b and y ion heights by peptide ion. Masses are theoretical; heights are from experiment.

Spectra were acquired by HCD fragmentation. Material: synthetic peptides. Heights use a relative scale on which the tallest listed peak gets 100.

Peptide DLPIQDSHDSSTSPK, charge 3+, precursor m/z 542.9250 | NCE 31
147.113 3 y_1
229.118 13 b_2
244.166 18 y_2
331.198 5 y_3
429.701 3 y_8++
473.217 18 y_9++
519.277 3 y_5
530.731 7 y_10++
594.760 37 y_11++
606.309 11 y_6
651.302 41 y_12++
699.828 100 y_13++
721.336 12 y_7
858.395 4 y_8
945.427 9 y_9
1060.454 11 y_10
1188.513 8 y_11

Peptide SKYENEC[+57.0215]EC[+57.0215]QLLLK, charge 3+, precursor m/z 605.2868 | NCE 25
147.113 79 y_1
216.134 56 b_2
260.197 82 y_2
307.715 2 y_5++
311.645 3 b_5++
373.281 51 y_3
376.167 33 b_6++
379.198 11 b_3
387.731 24 y_6++
452.252 6 y_7++
456.182 11 b_7++
486.365 36 y_4
508.240 34 b_4
520.703 8 b_8++
532.267 43 y_8++
596.789 6 y_9++
600.718 6 b_9++
614.424 43 y_5
622.283 22 b_5
653.810 11 y_10++
664.748 16 b_10++
718.331 2 y_11++
721.290 24 b_11++
751.326 36 b_6
774.454 100 y_6
777.832 10 b_12++
799.863 12 y_12++
834.374 2 b_13++
863.911 2 y_13++
903.497 66 y_7
911.356 13 b_7
1040.399 11 b_8
1063.527 21 y_8
1192.570 2 y_9
1200.430 2 b_9
1306.613 1 y_10
1328.488 3 b_10
1441.572 2 b_11
1554.656 2 b_12

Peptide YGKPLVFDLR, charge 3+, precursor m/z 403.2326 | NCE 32
175.119 14 y_1
221.092 1 b_2
275.653 2 y_4++
288.203 100 y_2
349.187 3 b_3
403.230 28 y_3
430.255 5 y_7++
446.240 2 b_4
550.298 31 y_4
559.324 14 b_5
649.367 14 y_5
658.392 4 b_6
762.451 5 y_6
859.504 12 y_7

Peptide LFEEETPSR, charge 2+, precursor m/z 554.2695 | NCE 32
175.119 6 y_1
261.160 29 b_2
359.204 24 y_3
390.202 5 b_3
460.251 22 y_4
497.727 3 y_8++
519.245 2 b_4
589.294 24 y_5
718.337 45 y_6
847.379 100 y_7
994.448 22 y_8

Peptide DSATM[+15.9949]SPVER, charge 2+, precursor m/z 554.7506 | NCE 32
175.119 17 y_1
203.066 18 b_2
274.103 9 b_3
304.162 9 y_2
367.679 7 y_6++
375.151 9 b_4
403.230 4 y_3
418.203 19 y_7++
453.721 4 y_8++
500.283 57 y_4
522.186 2 b_5
587.315 100 y_5
734.350 63 y_6
835.398 50 y_7
906.435 17 y_8

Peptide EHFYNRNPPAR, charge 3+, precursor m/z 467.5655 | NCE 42
175.119 99 y_1
220.634 7 y_4++
246.156 7 y_2
267.109 48 b_2
343.209 33 y_3
355.706 5 y_6++
412.728 15 y_7++
414.177 8 b_3
440.262 100 y_4
481.217 3 b_7++
494.260 41 y_8++
554.305 32 y_5
567.794 75 y_9++

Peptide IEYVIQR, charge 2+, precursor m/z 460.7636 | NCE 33
175.119 16 y_1
243.134 33 b_2
303.178 8 y_2
406.197 4 b_3
416.262 27 y_3
515.330 27 y_4
678.393 100 y_5
807.436 43 y_6

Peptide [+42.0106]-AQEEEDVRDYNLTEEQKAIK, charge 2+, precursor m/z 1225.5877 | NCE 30
147.113 3 y_1
242.114 8 b_2
260.197 2 y_2
331.234 20 y_3
371.156 9 b_3
459.329 15 y_4
500.199 7 b_4
587.388 15 y_5
629.241 2 b_5
696.289 1 b_11++
716.430 10 y_6
744.268 5 b_6
752.831 6 b_12++
803.355 1 b_13++
804.423 3 y_13++
843.337 2 b_7
845.473 9 y_7
853.957 70 y_14++
911.471 9 y_15++
932.398 2 b_15++
946.520 7 y_8
975.992 8 y_16++
999.438 7 b_8
1040.513 12 y_17++
1059.604 3 y_9
1095.993 100 b_18++
1105.035 2 y_18++
1114.465 21 b_9
1152.535 56 b_19++
1173.647 3 y_10
1277.528 10 b_10
1336.711 9 y_11
1391.571 9 b_11
1451.738 3 y_12
1504.655 15 b_12
1605.703 7 b_13
1734.745 7 b_14
1863.788 7 b_15
1991.846 3 b_16

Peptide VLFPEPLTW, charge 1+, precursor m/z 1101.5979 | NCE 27
213.160 9 b_2
306.145 22 y_2
360.228 8 b_3
419.229 2 y_3
457.281 3 b_4
516.282 100 y_4
586.324 8 b_5
645.324 2 y_5
683.376 2 b_6
742.377 70 y_6
796.460 8 b_7
889.445 24 y_7
897.508 7 b_8

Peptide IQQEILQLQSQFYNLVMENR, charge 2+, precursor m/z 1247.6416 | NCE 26
175.119 12 y_1
242.150 8 b_2
289.162 24 y_2
370.208 12 b_3
418.204 30 y_3
499.251 36 b_4
549.245 100 y_4
612.335 53 b_5
648.313 42 y_5
725.419 41 b_6
761.397 20 y_6
853.478 50 b_7
875.440 34 y_7
966.562 50 b_8
1038.504 32 y_8
1094.620 25 b_9
1127.070 12 y_18++
1181.652 9 b_10
1185.572 39 y_9
1191.099 2 y_19++
1309.711 7 b_11
1313.631 17 y_10
1400.663 48 y_11
1456.779 9 b_12
1528.721 32 y_12
1641.805 18 y_13
1769.864 9 y_14
1882.948 2 y_15
1946.038 2 b_16

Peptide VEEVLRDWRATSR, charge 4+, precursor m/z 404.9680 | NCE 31
175.119 4 y_1
229.118 2 b_2
388.712 100 y_6++
420.570 3 y_10+++
434.236 4 y_4
446.225 1 y_7++
463.585 13 y_11+++
506.599 31 y_12+++

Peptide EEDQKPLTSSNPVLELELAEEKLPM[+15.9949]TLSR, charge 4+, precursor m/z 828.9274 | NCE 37
175.119 11 y_1
259.092 15 b_2
262.151 10 y_2
360.689 10 y_6++
374.119 3 b_3
375.235 9 y_3
417.231 1 y_7++
476.283 11 y_4
481.279 5 y_8++
502.178 8 b_4
514.748 1 b_9++
545.800 2 y_9++
610.321 4 y_10++
615.286 4 b_11++
623.318 3 y_5
630.273 5 b_5
645.840 12 y_11++
663.812 3 b_12++
695.382 2 y_18+++
702.382 16 y_12++
713.346 2 b_13++
720.371 100 y_6
727.326 2 b_6
766.903 12 y_13++
823.445 14 y_14++
833.455 30 y_7
840.410 8 b_7
887.966 11 y_15++
941.457 4 b_8
944.508 22 y_16++
961.550 17 y_8
994.043 5 y_17++
1042.569 8 y_18++
1090.593 15 y_9
1115.521 4 b_10
1219.635 14 y_10
1229.564 16 b_11
1290.672 15 y_11
1403.756 5 y_12
1532.799 3 y_13
1645.883 2 y_14

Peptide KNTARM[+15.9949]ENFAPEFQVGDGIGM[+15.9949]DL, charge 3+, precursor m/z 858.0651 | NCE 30
132.102 16 y_1
247.129 58 y_2
394.164 32 y_3
451.186 41 y_4
481.230 12 b_8++
554.764 41 b_9++
564.270 8 y_5
590.282 96 b_10++
621.291 17 y_6
638.809 10 b_11++
703.330 51 b_12++
776.864 47 b_13++
793.340 27 y_8
840.894 100 b_14++
847.409 9 b_7
890.428 46 b_15++
892.408 20 y_9
918.939 14 b_16++
961.452 9 b_8
976.452 18 b_17++
1004.963 64 b_18++
1061.505 28 b_19++
1179.557 54 b_10
1393.630 10 y_13